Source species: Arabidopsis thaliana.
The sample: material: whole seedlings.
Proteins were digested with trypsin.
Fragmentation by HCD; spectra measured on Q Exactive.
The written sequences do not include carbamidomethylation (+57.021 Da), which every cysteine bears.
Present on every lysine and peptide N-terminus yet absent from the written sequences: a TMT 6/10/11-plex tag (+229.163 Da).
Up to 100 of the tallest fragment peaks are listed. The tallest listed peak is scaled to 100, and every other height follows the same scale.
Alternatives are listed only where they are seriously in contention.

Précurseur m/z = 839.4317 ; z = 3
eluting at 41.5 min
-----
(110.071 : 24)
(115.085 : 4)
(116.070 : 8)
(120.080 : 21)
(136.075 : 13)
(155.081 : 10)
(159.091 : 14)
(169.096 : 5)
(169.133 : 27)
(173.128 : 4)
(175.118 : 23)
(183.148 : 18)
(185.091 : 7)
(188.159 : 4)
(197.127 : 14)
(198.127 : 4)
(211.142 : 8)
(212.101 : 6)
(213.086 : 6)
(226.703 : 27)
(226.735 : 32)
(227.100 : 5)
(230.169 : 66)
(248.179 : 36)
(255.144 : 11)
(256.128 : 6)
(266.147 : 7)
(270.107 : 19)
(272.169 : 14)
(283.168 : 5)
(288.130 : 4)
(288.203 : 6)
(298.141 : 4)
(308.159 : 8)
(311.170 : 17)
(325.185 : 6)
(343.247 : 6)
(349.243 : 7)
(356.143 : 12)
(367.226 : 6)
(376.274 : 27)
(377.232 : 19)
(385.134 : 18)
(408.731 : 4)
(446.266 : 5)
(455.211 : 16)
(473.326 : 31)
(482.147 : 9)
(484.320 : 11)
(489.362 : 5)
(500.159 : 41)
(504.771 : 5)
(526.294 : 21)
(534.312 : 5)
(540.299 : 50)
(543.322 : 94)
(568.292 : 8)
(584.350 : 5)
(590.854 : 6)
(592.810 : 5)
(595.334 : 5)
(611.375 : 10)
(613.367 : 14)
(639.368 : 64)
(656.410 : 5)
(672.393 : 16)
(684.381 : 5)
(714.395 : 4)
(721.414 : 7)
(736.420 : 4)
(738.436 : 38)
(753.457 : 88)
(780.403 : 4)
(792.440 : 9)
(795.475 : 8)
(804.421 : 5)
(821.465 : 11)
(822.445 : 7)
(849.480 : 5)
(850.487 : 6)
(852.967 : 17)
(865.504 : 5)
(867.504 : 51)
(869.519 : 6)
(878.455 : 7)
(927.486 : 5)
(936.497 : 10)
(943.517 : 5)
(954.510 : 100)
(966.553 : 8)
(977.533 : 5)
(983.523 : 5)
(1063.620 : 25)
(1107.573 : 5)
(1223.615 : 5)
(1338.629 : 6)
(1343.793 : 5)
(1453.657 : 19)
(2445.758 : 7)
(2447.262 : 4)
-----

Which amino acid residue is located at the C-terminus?
Arginine, R.

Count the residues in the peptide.
21 residues in total.

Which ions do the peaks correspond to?
120.080 is F immonium, 136.075 is Y immonium, 155.081 is internal-PG, 169.133 is internal-PV-CO, 175.118 is y1, 183.148 is internal-PI-CO, 185.091 is internal-DP-CO, 197.127 is internal-PV, 198.127 is internal-PV isotope, 211.142 is internal-PI, 212.101 is internal-NP, 213.086 is internal-DP, 230.169 is cleaved tag, 256.128 is internal-PGT, 270.107 is internal-DPG, 272.169 is y5^2+, 288.203 is y2, 311.170 is internal-PVN, 325.185 is internal-NPI, 349.243 is a1, 377.232 is b1, 385.134 is internal-DPGD, 446.266 is y4, 500.159 is internal-PGDDD, 526.294 is y5-NH3, 540.299 is b2, 543.322 is y5, 611.375 is a3, 639.368 is b3, 656.410 is y6, 736.420 is y7-NH3, 738.436 is b4, 753.457 is y7, 821.465 is b5-H2O, 849.480 is y8-H2O, 850.487 is y8-NH3, 867.504 is y8, 936.497 is b6-H2O, 954.510 is b6, 966.553 is y9, 1063.620 is y10, 1223.615 is b9, 1338.629 is b10, 1453.657 is b11

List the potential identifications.
FYVVTDPGDDDPVNPIPGTLR
Confidence: confident, 99%

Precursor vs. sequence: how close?
The theoretical value, m/z 839.4339, yields a relative error of -2.6 ppm.